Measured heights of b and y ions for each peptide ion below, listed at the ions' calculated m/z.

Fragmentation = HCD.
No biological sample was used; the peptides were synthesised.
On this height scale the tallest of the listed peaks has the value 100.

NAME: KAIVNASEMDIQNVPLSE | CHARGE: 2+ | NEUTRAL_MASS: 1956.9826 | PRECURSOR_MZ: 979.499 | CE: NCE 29
- 148.060/2 "y1"
- 235.092/13 "y2"
- 313.223/3 "b3"
- 348.177/4 "y3"
- 412.292/3 "b4"
- 445.229/100 "y4"
- 526.335/2 "b5"
- 530.261/4 "b10++"
- 544.298/5 "y5"
- 586.803/3 "b11++"
- 597.372/4 "b6"
- 650.832/4 "b12++"
- 684.404/3 "b7"
- 707.853/10 "b13++"
- 757.388/11 "b14++"
- 786.399/1 "y7"
- 813.446/4 "b8"
- 905.972/1 "b17++"
- 944.487/4 "b9"
- 1059.514/14 "b10"
- 1172.598/11 "b11"
- 1300.657/5 "b12"
- 1414.699/4 "b13"
- 1513.768/11 "b14"
//

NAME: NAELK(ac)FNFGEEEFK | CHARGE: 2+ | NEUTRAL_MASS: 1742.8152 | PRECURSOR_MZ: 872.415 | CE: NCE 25
- 147.113/6 "y1"
- 186.087/42 "b2"
- 294.181/13 "y2"
- 315.130/47 "b3"
- 423.224/8 "y3"
- 428.214/25 "b4"
- 552.266/10 "y4"
- 598.320/27 "b5"
- 658.812/10 "y10++"
- 681.309/4 "y5"
- 715.354/13 "y11++"
- 738.330/28 "y6"
- 745.388/10 "b6"
- 779.875/9 "y12++"
- 815.393/4 "y13++"
- 859.431/4 "b7"
- 885.399/23 "y7"
- 999.442/50 "y8"
- 1006.499/6 "b8"
- 1146.510/100 "y9"
- 1192.563/1 "b10"
- 1316.616/54 "y10"
- 1321.606/2 "b11"
- 1429.700/33 "y11"
- 1450.649/2 "b12"
- 1558.742/9 "y12"
- 1597.717/1 "b13"
//

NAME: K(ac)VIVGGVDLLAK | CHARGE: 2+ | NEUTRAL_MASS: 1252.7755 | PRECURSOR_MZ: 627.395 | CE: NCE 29
- 147.113/3 "y1"
- 218.150/6 "y2"
- 270.181/83 "b2"
- 331.234/6 "y3"
- 383.265/46 "b3"
- 444.318/7 "y4"
- 482.334/7 "b4"
- 539.355/1 "b5"
- 559.345/4 "y5"
- 658.413/2 "y6"
- 715.435/10 "y7"
- 772.456/69 "y8"
- 810.472/3 "b8"
- 871.525/64 "y9"
- 923.556/1 "b9"
- 984.609/100 "y10"
- 1083.677/9 "y11"
//

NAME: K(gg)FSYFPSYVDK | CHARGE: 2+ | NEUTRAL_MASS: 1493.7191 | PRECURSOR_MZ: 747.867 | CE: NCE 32
- 147.113/15 "y1"
- 262.140/37 "y2"
- 361.208/19 "y3"
- 390.214/21 "b2"
- 477.246/18 "b3"
- 524.271/15 "y4"
- 611.304/8 "y5"
- 640.309/7 "b4"
- 708.356/100 "y6"
- 787.377/21 "b5"
- 855.425/41 "y7"
- 971.462/5 "b7"
- 1018.488/21 "y8"
- 1105.520/81 "y9"
- 1134.526/8 "b8"
- 1252.589/23 "y10"
//

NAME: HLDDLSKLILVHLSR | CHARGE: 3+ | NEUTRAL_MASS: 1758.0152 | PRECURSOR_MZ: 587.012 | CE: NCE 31
- 175.119/22 "y1"
- 251.150/52 "b2"
- 256.651/17 "y4++"
- 262.151/9 "y2"
- 306.185/9 "y5++"
- 362.727/13 "y6++"
- 366.177/9 "b3"
- 375.235/26 "y3"
- 405.211/4 "b7++"
- 419.269/13 "y7++"
- 461.753/52 "b8++"
- 475.811/9 "y8++"
- 481.204/17 "b4"
- 512.294/87 "y4"
- 518.295/35 "b9++"
- 539.858/9 "y9++"
- 574.837/13 "b10++"
- 583.374/9 "y10++"
- 594.288/26 "b5"
- 611.362/91 "y5"
- 624.372/9 "b11++"
- 639.916/9 "y11++"
- 681.320/35 "b6"
- 692.901/9 "b12++"
- 697.430/4 "y12++"
- 724.446/100 "y6"
- 749.443/4 "b13++"
- 754.943/52 "y13++"
- 809.415/30 "b7"
- 811.485/43 "y14++"
- 837.531/61 "y7"
- 922.499/9 "b8"
- 950.615/30 "y8"
//

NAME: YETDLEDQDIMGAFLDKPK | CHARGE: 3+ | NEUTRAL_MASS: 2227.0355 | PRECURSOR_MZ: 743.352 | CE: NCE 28
- 244.166/14 "y2"
- 293.113/61 "b2"
- 372.261/14 "y3"
- 394.161/6 "b3"
- 438.253/4 "y8++"
- 487.287/8 "y4"
- 503.773/7 "y9++"
- 509.188/5 "b4"
- 560.315/3 "y10++"
- 600.372/8 "y5"
- 622.272/3 "b5"
- 681.858/6 "y12++"
- 739.371/13 "y13++"
- 747.440/14 "y6"
- 751.314/3 "b6"
- 803.893/27 "y14++"
- 818.477/6 "y7"
- 860.435/26 "y15++"
- 875.499/35 "y8"
- 917.948/24 "y16++"
- 968.472/100 "y17++"
- 1006.539/32 "y9"
- 1032.993/16 "y18++"
- 1109.427/11 "b9"
- 1119.623/7 "y10"
- 1222.511/3 "b10"
- 1234.650/8 "y11"
- 1362.709/4 "y12"
- 1477.736/3 "y13"
//